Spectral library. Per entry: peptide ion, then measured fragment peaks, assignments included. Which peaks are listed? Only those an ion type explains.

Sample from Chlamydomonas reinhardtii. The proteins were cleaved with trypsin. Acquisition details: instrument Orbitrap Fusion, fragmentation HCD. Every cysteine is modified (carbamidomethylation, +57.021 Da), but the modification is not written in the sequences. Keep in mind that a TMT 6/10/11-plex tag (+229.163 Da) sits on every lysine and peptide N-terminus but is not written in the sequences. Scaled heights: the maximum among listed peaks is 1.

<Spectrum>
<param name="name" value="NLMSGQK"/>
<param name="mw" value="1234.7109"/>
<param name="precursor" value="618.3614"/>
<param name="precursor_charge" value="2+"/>
<moz>230.170 344.213 376.276 429.303 457.298 504.335 560.344 561.357 588.337 648.388 675.372 732.395 779.429 832.454 860.454 892.515</moz>
<h>1.00 0.56 0.39 0.20 0.51 0.10 0.11 0.33 0.49 0.69 0.27 0.11 0.70 0.08 0.22 0.48</h>
<assignment>"cleaved tag" "b1" "y1" "a2" "b2" "y2" "a3" "y3" "b3" "y4" "b4" "b5" "y5" "a6" "b6" "y6"</assignment>
</Spectrum>
Confidence: almost certain

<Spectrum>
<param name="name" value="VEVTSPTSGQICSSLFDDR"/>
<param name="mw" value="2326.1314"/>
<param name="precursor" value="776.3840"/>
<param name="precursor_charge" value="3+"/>
<moz>133.043 175.119 230.170 273.119 290.146 405.174 458.284 552.243 557.350 658.397 727.422 745.432 752.355 839.391 943.533 999.421 1030.563 1087.586 1112.510 1215.641</moz>
<h>0.11 0.27 0.31 0.11 0.35 0.14 0.11 0.15 0.22 0.29 0.38 0.94 0.24 0.37 0.33 1.00 0.12 0.23 0.32 0.23</h>
<assignment>"immonium C(cam)" "y1" "cleaved tag" "y2-NH3" "y2" "y3" "b2" "y4" "b3" "b4" "b5-H2O" "b5" "y6" "y7" "b7" "y8" "b8" "b9" "y9" "b10"</assignment>
</Spectrum>
Confidence: almost certain

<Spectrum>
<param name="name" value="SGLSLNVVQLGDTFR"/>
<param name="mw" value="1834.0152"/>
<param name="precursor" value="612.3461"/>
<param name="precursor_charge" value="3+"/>
<moz>120.081 175.118 228.134 230.170 423.238 487.310 556.329 574.343 595.285 687.426 708.367 801.469 818.428 819.405 836.426 872.539 900.539 935.495 999.611</moz>
<h>0.10 0.09 0.13 0.10 0.20 0.10 0.14 0.32 0.46 0.30 0.33 1.00 0.10 0.19 0.58 0.09 0.33 0.44 0.12</h>
<assignment>"immonium F" "y1" "int(LN)" "cleaved tag" "y3" "b3" "b4-H2O" "b4" "y5" "b5" "y6" "b6" "y7-H2O" "y7-NH3" "y7" "a7" "b7" "y8" "b8"</assignment>
</Spectrum>
Confidence: almost certain

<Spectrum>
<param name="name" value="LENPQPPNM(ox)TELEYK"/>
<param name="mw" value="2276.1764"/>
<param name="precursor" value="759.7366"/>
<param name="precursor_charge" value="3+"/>
<moz>226.119 230.170 309.156 315.260 343.255 376.276 456.190 472.298 539.340 557.239 558.345 586.341 668.384 683.396 701.877 702.378 724.866 725.367 733.876 734.377 781.468 783.460 811.453 910.514 1011.560 1094.589 1305.686</moz>
<h>0.07 0.13 0.06 0.04 0.07 0.18 0.05 0.17 0.28 0.04 0.05 0.53 0.24 0.12 0.35 0.38 0.04 0.07 0.44 0.54 0.25 0.36 1.00 0.13 0.12 0.04 0.05</h>
<assignment>"int(PQ)" "cleaved tag" "int(PPN)" "a1" "b1" "y1" "int(PPNM(ox))" "b2" "y2" "int(PPNM(ox)T)" "a3" "b3" "y3" "b4" "y10-CH4SO++" "y10-CH4SO++ iso1" "y10-H2O++" "y10-NH3++" "y10++" "y10++ iso1" "y4" "a5" "b5" "y5" "y6" "y7-CH4SO" "y9-CH4SO"</assignment>
</Spectrum>
Confidence: almost certain